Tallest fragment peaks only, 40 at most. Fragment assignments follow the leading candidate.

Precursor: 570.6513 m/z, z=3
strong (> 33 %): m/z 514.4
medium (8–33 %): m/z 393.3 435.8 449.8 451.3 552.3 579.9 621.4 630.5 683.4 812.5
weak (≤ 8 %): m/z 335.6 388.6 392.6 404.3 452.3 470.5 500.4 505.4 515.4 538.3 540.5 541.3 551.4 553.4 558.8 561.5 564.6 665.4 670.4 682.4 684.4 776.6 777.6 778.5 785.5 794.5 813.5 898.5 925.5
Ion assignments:
b6 2+	514.4
y2	552.3
b5 2+	449.8
b4 2+	393.3
y3	683.4
y1	451.3
b8-H2O 2+	621.4
b8 2+	630.5
y4	812.5
b7 2+	579.9
y2 13C	553.4
y3 13C	684.4
b2	541.3
y4-H2O	794.5
y1 13C	452.3
y4 13C	813.5
y3-H2O	665.4
b4	785.5
b5	898.5
y5	925.5
b3	670.4
Leading candidate: [TMTpro]-VHEDIEMTK[TMTpro]
Probability correct: 0.99
Mods: a TMTpro tag on the N-terminus and a TMTpro tag on K9
Molecular formula: C62[13C]14H126N14[15N]4O23S
Explained intensity: 84%
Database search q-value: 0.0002
Source protein: Excitatory amino acid transporter 2 (SLC1A2, P43004)
Species: Homo sapiens
Observed mass: 1708.932 Da

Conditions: The sample is from Homo sapiens. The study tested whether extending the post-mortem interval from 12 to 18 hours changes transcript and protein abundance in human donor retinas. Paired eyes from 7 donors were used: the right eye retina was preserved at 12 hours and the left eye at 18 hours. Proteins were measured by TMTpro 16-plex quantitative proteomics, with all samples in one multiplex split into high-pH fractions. Experimental condition: material: retina (macular punch inferior to fovea); mixed in multiplex: post-mortem interval 12 h and 18 h, 7 donors; fraction: high pH fraction 21% acetonitrile. Protein digestion was performed with trypsin. Spectra from Orbitrap Eclipse, fragmentation method CID. Fragment masses are of low resolution, good to about 0.5 m/z.